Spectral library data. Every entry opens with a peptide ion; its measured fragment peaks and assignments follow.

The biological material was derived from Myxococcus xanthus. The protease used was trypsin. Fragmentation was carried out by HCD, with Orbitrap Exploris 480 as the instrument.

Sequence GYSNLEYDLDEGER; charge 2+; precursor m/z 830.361
1. 1439.628(14) "y12"
2. 1422.600(5) "y12-17"
3. 1352.601(12) "y11"
4. 1335.573(3) "y11-17"
5. 1298.665(6)
6. 1248.547(3)
7. 1238.553(27) "y10"
8. 1189.631(6)
9. 1145.086(4)
10. 1135.450(5)
11. 1125.468(100) "y9"
12. 1107.462(11) "y9-18"
13. 1069.569(4)
14. 1052.563(15)
15. 1051.537(8)
16. 1007.500(4)
17. 996.425(97) "y8"
18. 952.487(8)
19. 951.983(5)
20. 939.488(34)
21. 833.362(46) "y7"
22. 824.752(4)
23. 824.434(7)
24. 824.104(5)
25. 821.844(5) "precursor-17^2"
26. 821.374(4)
27. 811.441(4)
28. 804.378(4)
29. 775.402(5)
30. 774.912(6)
31. 718.867(9)
32. 718.343(32) "y6"
33. 715.894(5)
34. 709.870(4)
35. 704.372(5)
36. 664.290(4) "b6"
37. 647.268(8) "b6-17"
38. 646.282(4) "b6-18"
39. 629.260(5)
40. 619.270(4)
41. 605.252(16) "y5"
42. 595.320(6)
43. 535.251(13) "b5"
44. 518.223(12) "b5-17"
45. 517.237(5) "b5-18"
46. 507.260(9)
47. 500.212(5)
48. 490.227(30) "y4"
49. 472.213(4) "y4-18"
50. 444.210(4) "internal SNLE"
51. 427.182(4)
52. 422.161(4)
53. 405.141(8) "b4-17"
54. 404.157(7) "b4-18"
55. 399.186(4)
56. 377.143(6)
57. 361.182(13) "y3"
58. 357.174(3) "internal NLE"
59. 355.160(4)
60. 315.166(8) "internal SNL"
61. 308.124(7) "b3"
62. 290.115(5) "b3-18"
63. 289.154(3)
64. 270.144(4)
Estimated probability: 99%

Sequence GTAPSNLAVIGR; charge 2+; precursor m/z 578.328
1. 1033.469(2)
2. 1027.504(2)
3. 997.578(10) "y10"
4. 963.452(1)
5. 929.438(1)
6. 928.411(3)
7. 926.541(89) "y9"
8. 909.528(2) "y9-18 iso1"
9. 908.524(2) "y9-18"
10. 841.442(1)
11. 840.461(5)
12. 839.476(4)
13. 829.488(44) "y8"
14. 812.462(3) "y8-17"
15. 811.471(2) "y8-18"
16. 774.394(2)
17. 742.456(27) "y7"
18. 725.431(1) "y7-17"
19. 695.387(1)
20. 642.310(2)
21. 641.322(1) "b7"
22. 637.331(1)
23. 628.414(21) "y6"
24. 624.301(3) "b7-17"
25. 623.317(1) "b7-18"
26. 606.284(2)
27. 585.769(3)
28. 582.322(5) "internal PSNLAV"
29. 580.289(2)
30. 569.319(2) "precursor-18^2"
31. 566.253(3)
32. 560.314(2)
33. 555.814(1)
34. 538.264(3)
35. 517.240(2)
36. 515.330(58) "y5"
37. 511.215(3) "b6-17"
38. 499.929(1)
39. 499.293(19) "y10^2"
40. 493.204(4)
41. 490.781(3) "y10-17^2"
42. 490.288(1) "y10-18^2"
43. 483.257(7) "internal PSNLA"
44. 466.230(3)
45. 463.774(100) "y9^2"
46. 455.262(12) "y9-17^2"
47. 454.770(5) "y9-18^2"
48. 449.188(1)
49. 448.214(1)
50. 444.293(24) "y4"
51. 438.232(1)
52. 412.219(10) "internal PSNL"
53. 395.192(2)
54. 384.224(7)
55. 370.172(2) "internal APSN"
56. 356.070(1)
57. 350.136(2)
58. 345.225(19) "y3"
59. 328.197(2) "y3-17"
60. 299.171(2) "internal NLA"
61. 299.135(14) "internal PSN"
62. 281.125(6) "internal PSN-18"
63. 266.114(2)
64. 256.130(2) "internal APS"
Estimated probability: 99%

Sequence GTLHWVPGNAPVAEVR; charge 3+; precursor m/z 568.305
1. 1033.521(10) "b10"
2. 1016.499(6) "b10-17"
3. 962.488(11) "b9"
4. 925.485(4)
5. 873.482(4)
6. 849.457(4)
7. 848.441(9) "b8"
8. 821.478(10)
9. 803.467(4)
10. 752.402(5)
11. 751.380(5)
12. 748.379(6)
13. 747.375(5)
14. 746.359(5)
15. 745.812(8)
16. 745.311(5)
17. 743.401(6)
18. 741.429(7) "y7"
19. 738.878(5)
20. 738.368(6)
21. 736.813(3)
22. 720.388(5)
23. 694.367(42) "b6"
24. 693.867(5)
25. 692.439(14)
26. 684.357(5)
27. 683.861(4)
28. 677.347(6)
29. 676.356(6) "b6-18"
30. 674.858(4)
31. 670.389(100) "y6"
32. 666.375(7) "a6"
33. 619.332(13)
34. 595.300(14) "b5"
35. 583.816(7)
36. 579.352(11)
37. 576.310(6)
38. 573.336(26) "y5"
39. 553.921(4)
40. 539.251(4)
41. 518.292(5)
42. 517.263(8) "b10^2"
43. 505.771(9)
44. 496.766(3) "y10-17^2"
45. 481.749(6) "b9^2"
46. 480.283(18)
47. 476.685(5)
48. 474.267(32) "y4"
49. 468.245(4)
50. 467.735(7)
51. 459.228(4)
52. 426.163(13)
53. 409.220(7) "b4"
54. 403.230(6) "y3"
55. 397.212(3)
56. 385.138(4)
57. 340.161(9) "internal PGNA"
58. 335.698(50) "y6^2"
59. 310.177(9)
60. 297.122(7)
61. 288.203(5)
62. 274.188(18) "y2"
63. 269.125(32) "internal PGN"
64. 268.168(4) "internal APV"
Estimated probability: 99%

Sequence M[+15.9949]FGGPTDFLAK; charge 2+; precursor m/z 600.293
1. 1086.580(55)
2. 1068.571(5)
3. 1062.532(7)
4. 1052.535(9) "y10"
5. 1026.621(12)
6. 1015.541(100)
7. 1001.566(5)
8. 988.523(9)
9. 975.510(7)
10. 956.500(9)
11. 947.535(13)
12. 913.530(37)
13. 912.538(11)
14. 905.472(47) "y9"
15. 900.516(40)
16. 888.470(7)
17. 848.454(19) "y8"
18. 842.491(37)
19. 841.489(15)
20. 827.468(5)
21. 825.461(5)
22. 791.429(15) "y7"
23. 775.394(4)
24. 714.448(73)
25. 713.435(20)
26. 694.367(9) "y6"
27. 642.394(14)
28. 615.383(45)
29. 591.304(7)
30. 585.290(4)
31. 568.290(17) "precursor-64^2"
32. 567.859(6)
33. 551.316(5)
34. 531.765(20)
35. 531.298(5)
36. 530.312(10)
37. 529.310(9)
38. 502.298(17)
39. 486.224(6)
40. 478.306(9) "y4"
41. 472.205(6)
42. 454.192(5)
43. 416.225(12)
44. 412.744(7)
45. 401.169(5)
46. 396.220(5) "y7^2"
47. 389.213(14)
48. 373.133(17)
49. 357.219(5)
50. 352.133(8) "b3"
51. 341.218(7)
52. 329.194(6)
53. 313.188(4)
54. 302.099(13)
55. 300.154(11)
56. 295.110(22) "b2"
57. 291.168(4)
58. 288.203(10)
59. 286.177(18)
60. 286.140(5)
61. 283.144(7)
62. 274.187(73)
63. 267.116(52) "a2"
64. 253.094(12)
Estimated probability: 99%